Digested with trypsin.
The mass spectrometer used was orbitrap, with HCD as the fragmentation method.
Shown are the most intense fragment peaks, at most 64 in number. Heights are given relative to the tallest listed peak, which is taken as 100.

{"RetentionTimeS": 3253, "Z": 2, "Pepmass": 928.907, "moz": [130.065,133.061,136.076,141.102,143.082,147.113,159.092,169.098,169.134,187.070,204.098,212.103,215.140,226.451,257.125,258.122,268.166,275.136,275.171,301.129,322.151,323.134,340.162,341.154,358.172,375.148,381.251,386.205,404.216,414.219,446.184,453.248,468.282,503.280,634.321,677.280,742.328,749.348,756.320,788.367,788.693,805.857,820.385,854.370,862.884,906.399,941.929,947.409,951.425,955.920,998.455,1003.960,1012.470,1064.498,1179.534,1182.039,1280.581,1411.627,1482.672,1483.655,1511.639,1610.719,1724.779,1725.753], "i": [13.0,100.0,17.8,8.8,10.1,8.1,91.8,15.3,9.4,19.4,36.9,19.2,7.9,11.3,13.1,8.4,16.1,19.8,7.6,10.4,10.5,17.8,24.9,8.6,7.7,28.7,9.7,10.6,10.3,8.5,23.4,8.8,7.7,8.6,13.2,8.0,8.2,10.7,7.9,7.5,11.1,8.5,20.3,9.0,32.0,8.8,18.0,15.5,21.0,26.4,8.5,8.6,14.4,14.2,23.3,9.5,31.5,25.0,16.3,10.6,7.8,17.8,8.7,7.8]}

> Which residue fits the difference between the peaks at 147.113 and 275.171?
The gap equals 128.058 and corresponds to glutamine (Q), which has a residue mass of 128.059.

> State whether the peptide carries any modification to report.
No, there is none to report.

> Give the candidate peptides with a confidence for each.
GMWAMTDLMADMVEQK (confidence 0.99)

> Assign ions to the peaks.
[(147.113, "y1"), (159.092, "Imm-W"), (275.171, "y2"), (375.148, "b3"), (386.205, "y3-H2O"), (404.216, "y3"), (446.184, "b4"), (503.280, "y4"), (634.321, "y5"), (749.348, "y6"), (820.385, "y7"), (951.425, "y8"), (1179.534, "y10"), (1280.581, "y11"), (1411.627, "y12"), (1482.672, "y13")]

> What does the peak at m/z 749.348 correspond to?
The m/z 749.348 peak is y6, meaning the last 6 residues (DMVEQK), charge 1+.